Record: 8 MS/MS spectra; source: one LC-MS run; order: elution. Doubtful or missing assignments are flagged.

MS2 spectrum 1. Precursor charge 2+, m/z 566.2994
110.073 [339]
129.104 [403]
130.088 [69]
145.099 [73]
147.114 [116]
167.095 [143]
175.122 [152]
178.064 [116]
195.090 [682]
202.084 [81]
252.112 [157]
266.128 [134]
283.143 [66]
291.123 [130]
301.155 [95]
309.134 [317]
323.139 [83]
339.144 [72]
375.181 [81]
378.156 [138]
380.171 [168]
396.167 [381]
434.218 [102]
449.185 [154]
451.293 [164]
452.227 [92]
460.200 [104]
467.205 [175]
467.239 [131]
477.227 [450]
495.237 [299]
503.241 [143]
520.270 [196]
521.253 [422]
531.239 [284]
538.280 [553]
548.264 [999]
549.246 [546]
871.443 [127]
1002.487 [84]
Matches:
- KMFYNNSVK as its M+1 isotope [0.60]
Measured neutral mass: 1130.584 Da (M+1 peak)
Matched peaks:
129.104,y1-H2O
130.088,y1-NH3
147.114,y1
871.443,y7
1002.487,y8

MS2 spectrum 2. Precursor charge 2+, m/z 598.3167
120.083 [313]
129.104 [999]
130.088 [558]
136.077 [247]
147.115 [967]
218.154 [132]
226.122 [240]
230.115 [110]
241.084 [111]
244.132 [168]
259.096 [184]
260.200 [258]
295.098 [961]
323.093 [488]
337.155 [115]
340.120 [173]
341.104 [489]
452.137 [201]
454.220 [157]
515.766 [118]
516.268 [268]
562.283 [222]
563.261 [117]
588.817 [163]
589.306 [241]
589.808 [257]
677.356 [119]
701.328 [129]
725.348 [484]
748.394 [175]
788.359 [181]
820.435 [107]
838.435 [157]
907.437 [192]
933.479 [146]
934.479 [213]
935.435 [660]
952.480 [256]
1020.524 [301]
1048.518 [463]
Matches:
- TQERGESFLK as its M+1 isotope [0.99]
Chemical formula: C51H83N15O18; Matched intensity: 49%; Measured neutral mass: 1194.619 Da (M+1 peak)
Matched peaks:
120.083,imm(F)
129.104,y1-H2O
130.088,y1-NH3
147.115,y1
230.115,b2
260.200,y2
588.817,parent-H2O++
589.306,parent-NH3++
589.808,parent-NH3++ isotope
701.328,b6
788.359,b7
907.437,a8
935.435,b8
1020.524,a9
1048.518,b9

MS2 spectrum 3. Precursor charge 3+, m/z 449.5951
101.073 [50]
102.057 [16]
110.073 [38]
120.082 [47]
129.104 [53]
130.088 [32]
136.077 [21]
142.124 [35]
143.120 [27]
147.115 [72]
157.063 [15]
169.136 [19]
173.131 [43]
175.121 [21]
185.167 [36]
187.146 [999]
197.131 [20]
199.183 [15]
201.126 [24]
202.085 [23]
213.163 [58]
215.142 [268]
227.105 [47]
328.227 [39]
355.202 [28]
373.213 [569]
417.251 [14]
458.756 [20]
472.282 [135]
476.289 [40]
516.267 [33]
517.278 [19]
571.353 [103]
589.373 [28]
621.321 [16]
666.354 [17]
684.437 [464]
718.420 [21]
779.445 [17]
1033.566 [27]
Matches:
- LTVSDLELSGK(+57.02)K [0.70]
Measured neutral mass: 1345.763 Da
Matched peaks:
102.057,imm(E)
129.104,y1-H2O
130.088,y1-NH3
147.115,y1
173.131,int TV-CO
187.146,a2
197.131,b2-H2O
201.126,int TV
215.142,b2
476.289,y4
589.373,y5
718.420,y6
1033.566,y9

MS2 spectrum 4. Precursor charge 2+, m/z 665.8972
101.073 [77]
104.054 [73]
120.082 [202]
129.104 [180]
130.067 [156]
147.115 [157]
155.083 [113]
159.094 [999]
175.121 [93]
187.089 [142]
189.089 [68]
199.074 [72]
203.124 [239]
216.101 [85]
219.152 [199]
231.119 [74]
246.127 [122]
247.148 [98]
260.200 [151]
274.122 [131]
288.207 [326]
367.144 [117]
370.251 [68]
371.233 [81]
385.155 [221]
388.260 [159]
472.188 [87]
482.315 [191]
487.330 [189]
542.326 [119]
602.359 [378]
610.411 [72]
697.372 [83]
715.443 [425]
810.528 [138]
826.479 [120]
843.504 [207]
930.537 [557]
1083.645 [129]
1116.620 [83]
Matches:
- FVSWSLKPLPR as its M+1 isotope [0.85]
Chemical formula: C65H100N16O14; Matched intensity: 31%; Measured neutral mass: 1329.780 Da (M+1 peak)
Matched peaks:
120.082,imm(F)
159.094,imm(W)
175.121,y1
219.152,a2
247.148,b2
482.315,y4
542.326,y9++
610.411,y5
810.528,y7
1083.645,y9

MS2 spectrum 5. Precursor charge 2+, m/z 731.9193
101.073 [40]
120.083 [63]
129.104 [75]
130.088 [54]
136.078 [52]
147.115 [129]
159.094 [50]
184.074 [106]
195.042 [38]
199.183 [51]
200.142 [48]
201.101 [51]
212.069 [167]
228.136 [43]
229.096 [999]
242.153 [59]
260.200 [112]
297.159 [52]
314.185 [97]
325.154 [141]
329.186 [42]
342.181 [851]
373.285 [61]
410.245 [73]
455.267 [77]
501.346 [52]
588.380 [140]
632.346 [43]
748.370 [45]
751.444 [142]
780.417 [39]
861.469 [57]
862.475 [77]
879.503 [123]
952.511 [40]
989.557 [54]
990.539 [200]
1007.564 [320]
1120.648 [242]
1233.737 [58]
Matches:
- NNLIQQYSQILK as its M+1 isotope [0.99]
Chemical formula: C65H108N18O20; Matched intensity: 87%; Measured neutral mass: 1461.824 Da (M+1 peak)
Matched peaks:
101.073,imm(Q)
129.104,y1-H2O
130.088,y1-NH3
136.078,imm(Y)
147.115,y1
200.142,int NL-CO
201.101,a2
212.069,b2-NH3
228.136,int NL
229.096,b2
242.153,int IQ
260.200,y2
314.185,a3
325.154,b3-NH3
329.186,int SQI
342.181,b3
373.285,y3
455.267,b4
501.346,y4
588.380,y5
751.444,y6
862.475,y7-NH3
879.503,y7
989.557,y8-H2O
990.539,y8-NH3
1007.564,y8
1120.648,y9
1233.737,y10

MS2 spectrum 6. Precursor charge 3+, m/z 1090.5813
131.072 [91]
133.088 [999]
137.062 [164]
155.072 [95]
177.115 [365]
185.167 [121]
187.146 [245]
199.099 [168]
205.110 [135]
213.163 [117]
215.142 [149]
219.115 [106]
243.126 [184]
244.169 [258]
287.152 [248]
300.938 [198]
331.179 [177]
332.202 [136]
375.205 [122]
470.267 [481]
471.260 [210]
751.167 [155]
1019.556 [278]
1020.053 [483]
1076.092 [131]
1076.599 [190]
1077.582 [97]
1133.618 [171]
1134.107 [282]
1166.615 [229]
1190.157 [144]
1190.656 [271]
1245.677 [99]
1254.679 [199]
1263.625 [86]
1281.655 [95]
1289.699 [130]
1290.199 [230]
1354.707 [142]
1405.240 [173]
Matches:
- TLSSATEAQ(+0.98)IDLPFIASGEQGPLHLQTSLSR as its M+1 isotope [0.40]
- TLSSATEAQIDLPFIASGEQ(+0.98)GPLHLQTSLSR as its M+1 isotope [0.25]
- TLSSATEAQIDLPFIASGEQGPLHLQ(+0.98)TSLSR as its M+1 isotope [0.15]
- TLSSATEAQIDLPFIASGEQGPLHLQTSLSR as its M+2 isotope [0.05]
Measured neutral mass: 3268.722 Da (M+1 peak)
Matched peaks (best match):
187.146,a2
215.142,b2
332.202,int FIA
1019.556,y19++
1020.053,y19++ isotope
1076.092,y20++
1076.599,y20++ isotope
1133.618,y21++
1190.157,y22++
1190.656,y22++ isotope
1245.677,y23-H2O++
1254.679,y23++
1290.199,y24++
1405.240,y26++

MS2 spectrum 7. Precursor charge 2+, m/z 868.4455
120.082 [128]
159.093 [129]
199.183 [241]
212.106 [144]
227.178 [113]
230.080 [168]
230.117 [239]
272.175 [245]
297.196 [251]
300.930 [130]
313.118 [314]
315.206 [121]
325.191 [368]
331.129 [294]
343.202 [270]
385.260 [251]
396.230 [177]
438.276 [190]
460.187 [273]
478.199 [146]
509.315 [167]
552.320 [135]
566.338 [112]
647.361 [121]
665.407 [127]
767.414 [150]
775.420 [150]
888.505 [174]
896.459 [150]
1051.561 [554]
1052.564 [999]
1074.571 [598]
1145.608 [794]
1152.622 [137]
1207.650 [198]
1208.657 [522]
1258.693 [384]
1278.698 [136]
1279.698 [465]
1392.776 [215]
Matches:
- NN(+0.98)TFIAGELQFDLPR [0.65]
- N(+0.98)NTFIAGELQFDLPR [0.35]
Measured neutral mass: 1734.876 Da
Matched peaks (best match):
120.082,imm(F)
230.080,b2
272.175,y2
313.118,b3-H2O
331.129,b3
385.260,y3
460.187,b4-H2O
478.199,b4
647.361,y5
775.420,y6
888.505,y7
1074.571,y9
1145.608,y10
1258.693,y11

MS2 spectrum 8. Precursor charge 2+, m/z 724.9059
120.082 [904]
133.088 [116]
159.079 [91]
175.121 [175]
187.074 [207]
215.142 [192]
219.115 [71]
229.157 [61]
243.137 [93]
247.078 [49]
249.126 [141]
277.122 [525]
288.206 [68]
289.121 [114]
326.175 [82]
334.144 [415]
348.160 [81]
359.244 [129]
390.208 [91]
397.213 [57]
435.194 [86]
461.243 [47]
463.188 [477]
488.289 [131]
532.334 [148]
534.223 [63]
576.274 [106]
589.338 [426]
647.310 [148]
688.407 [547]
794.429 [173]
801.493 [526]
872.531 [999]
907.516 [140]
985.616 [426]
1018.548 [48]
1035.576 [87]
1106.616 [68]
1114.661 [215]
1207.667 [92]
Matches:
- DAFEIALVTEAIR as its M+1 isotope [0.99]
Chemical formula: C65H106N16O21; Matched intensity: 85%; Measured neutral mass: 1447.797 Da (M+1 peak)
Matched peaks:
120.082,imm(F)
159.079,a2
175.121,y1
187.074,b2
215.142,int EI-CO
219.115,int AF
243.137,int EI
249.126,int FE-CO
277.122,int FE
288.206,y2
334.144,b3
348.160,int AFE
359.244,y3
390.208,int FEI
435.194,a4
461.243,int AFEI
463.188,b4
488.289,y4
576.274,b5
589.338,y5
647.310,b6
688.407,y6
801.493,y7
872.531,y8
985.616,y9
1114.661,y10

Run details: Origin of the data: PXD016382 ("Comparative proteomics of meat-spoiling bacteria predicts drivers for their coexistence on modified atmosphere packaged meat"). The sample: material: bacterial cells; medium: meat simulation medium; time: exponential growth phase. Protein cleavage by trypsin. Fragmentation by HCD; spectra measured on Q Exactive HF-X.